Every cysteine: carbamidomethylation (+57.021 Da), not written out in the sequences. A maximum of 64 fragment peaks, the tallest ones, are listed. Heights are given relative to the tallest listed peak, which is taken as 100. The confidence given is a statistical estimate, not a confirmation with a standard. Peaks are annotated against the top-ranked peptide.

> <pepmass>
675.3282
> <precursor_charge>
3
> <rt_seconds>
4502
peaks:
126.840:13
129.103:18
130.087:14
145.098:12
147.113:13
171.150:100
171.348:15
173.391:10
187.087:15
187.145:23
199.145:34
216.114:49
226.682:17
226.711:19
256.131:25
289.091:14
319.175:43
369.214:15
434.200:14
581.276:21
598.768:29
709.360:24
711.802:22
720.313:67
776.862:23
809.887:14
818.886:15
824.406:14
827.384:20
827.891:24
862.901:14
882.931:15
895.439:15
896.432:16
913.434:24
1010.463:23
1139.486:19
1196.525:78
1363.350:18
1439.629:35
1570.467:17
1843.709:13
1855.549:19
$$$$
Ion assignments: none
Best hit: unknown
Precursor neutral mass: 2022.963 Da

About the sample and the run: organism=Homo sapiens. Sample details: strain: HEK293T; material: nuclear extract; extract: pull-down with biotinylated G4-containing core promoter DNA; treatment: vehicle (DMSO). The digesting enzyme was trypsin. Acquisition: HCD on Orbitrap Exploris 480.